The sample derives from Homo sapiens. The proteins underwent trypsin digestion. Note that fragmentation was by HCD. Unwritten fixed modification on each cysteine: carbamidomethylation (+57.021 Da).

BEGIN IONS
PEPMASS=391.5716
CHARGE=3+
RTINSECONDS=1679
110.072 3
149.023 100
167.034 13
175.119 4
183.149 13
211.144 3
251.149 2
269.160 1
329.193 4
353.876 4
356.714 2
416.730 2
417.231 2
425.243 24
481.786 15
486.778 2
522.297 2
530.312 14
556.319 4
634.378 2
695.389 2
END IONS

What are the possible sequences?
{"IPLHRVQPGR": 0.99}

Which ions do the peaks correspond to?
175.119	y1
329.193	y3
556.319	y5
356.714	y6(2+)
425.243	y7(2+)
481.786	y8(2+)
530.312	y9(2+)
353.876	y9(3+)
211.144	b2
695.389	y6-NH3
416.730	y7-NH3(2+)
183.149	a2
251.149	internal LH
110.072	imm. H